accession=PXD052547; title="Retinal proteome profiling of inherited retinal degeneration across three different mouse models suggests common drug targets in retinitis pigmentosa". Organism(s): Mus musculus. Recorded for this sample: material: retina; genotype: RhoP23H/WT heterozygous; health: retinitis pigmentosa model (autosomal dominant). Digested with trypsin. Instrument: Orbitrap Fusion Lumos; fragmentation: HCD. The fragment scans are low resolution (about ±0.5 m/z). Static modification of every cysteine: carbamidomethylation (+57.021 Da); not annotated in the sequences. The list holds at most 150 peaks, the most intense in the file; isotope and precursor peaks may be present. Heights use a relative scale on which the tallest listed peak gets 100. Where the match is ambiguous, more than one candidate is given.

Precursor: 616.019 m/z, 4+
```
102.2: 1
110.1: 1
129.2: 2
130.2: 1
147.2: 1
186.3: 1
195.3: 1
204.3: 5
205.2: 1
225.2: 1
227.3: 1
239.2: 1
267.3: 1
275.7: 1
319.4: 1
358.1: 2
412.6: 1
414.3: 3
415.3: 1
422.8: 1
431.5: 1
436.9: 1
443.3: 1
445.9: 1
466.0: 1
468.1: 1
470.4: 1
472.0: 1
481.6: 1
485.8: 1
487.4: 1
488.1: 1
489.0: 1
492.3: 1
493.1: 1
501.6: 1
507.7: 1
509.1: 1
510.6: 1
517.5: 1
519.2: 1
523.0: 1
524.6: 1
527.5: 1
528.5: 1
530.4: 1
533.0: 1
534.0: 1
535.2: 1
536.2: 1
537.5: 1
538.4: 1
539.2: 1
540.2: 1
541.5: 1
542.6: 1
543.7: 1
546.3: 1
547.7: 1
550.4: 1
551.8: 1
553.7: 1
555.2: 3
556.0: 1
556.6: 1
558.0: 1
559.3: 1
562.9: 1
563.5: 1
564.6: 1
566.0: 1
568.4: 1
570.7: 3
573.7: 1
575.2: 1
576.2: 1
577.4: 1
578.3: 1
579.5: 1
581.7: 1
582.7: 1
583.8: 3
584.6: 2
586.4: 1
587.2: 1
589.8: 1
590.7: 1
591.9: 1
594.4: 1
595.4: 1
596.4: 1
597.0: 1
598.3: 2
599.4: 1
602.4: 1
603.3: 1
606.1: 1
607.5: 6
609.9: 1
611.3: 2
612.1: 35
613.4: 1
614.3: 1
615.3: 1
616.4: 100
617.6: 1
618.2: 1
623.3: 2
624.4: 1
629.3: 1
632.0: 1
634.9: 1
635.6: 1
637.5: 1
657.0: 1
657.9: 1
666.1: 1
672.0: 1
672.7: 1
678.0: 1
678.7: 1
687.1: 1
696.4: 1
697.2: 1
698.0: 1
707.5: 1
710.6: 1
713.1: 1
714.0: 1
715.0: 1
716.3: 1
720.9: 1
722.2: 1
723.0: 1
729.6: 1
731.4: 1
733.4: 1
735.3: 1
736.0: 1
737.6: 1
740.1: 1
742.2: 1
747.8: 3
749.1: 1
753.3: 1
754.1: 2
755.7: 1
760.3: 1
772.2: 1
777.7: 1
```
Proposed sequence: EDGKEGHHEEGGKEDLHEEDGK (0.99)
Calculated monoisotopic mass: 2460.0426 Da; Explained intensity: 5%; Organism: Mus musculus; Observed mass: 2460.047 Da; Residues the ladder does not order: E1-D15, L16-H17, E18-D20, G21-K22
Fragment matches: y2 (204.3), y5 (577.4), y7++ (414.3), b6-H2O (598.3), H immonium (110.1), y5 13C (578.3)